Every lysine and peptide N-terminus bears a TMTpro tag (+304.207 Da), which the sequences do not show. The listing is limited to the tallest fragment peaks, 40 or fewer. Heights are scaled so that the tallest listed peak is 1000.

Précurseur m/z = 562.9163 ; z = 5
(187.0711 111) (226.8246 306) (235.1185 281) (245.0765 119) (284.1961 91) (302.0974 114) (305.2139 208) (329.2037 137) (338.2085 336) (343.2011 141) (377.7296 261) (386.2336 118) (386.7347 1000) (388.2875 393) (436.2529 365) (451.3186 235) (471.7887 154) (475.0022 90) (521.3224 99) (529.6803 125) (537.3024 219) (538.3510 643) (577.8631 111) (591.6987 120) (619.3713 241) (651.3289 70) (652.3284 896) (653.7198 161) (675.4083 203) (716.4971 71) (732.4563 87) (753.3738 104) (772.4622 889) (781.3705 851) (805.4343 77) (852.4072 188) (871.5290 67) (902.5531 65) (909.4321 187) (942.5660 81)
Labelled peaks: y1 = 451.3186; y2 = 538.3510; y3 = 675.4083; y3^2 = 338.2085; y4 = 772.4622; y4^2 = 386.7347; y5 = 871.5290; y6 = 942.5660; y6^2 = 471.7887; y7^2 = 521.3224; y8^2 = 577.8631; y9^3 = 529.6803; y11^3 = 591.6987; y13^3 = 653.7198; b1 = 436.2529; b2 = 537.3024; b3 = 652.3284; b4 = 781.3705; b5 = 852.4072; b6 = 909.4321; y3-H2O^2 = 329.2037; y4-H2O^2 = 377.7296; a4 = 753.3738; internal GE = 187.0711; internal PH = 235.1185; internal DE = 245.0765; internal LVA = 284.1961; internal GED = 302.0974; internal DAK = 619.3713; internal AKLV = 716.4971; internal DAKL = 732.4563; intact tag = 305.2139
Matches: {"MTDEAGEDAKLVAVPHSK": "99%"}
Mods: only the fixed ones
Theoretical neutral mass: 2809.5466 Da
Matched intensity: 87%
Stretches of unproven order: D8-A9

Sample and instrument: The sample was digested using trypsin. Run on Orbitrap Fusion Lumos.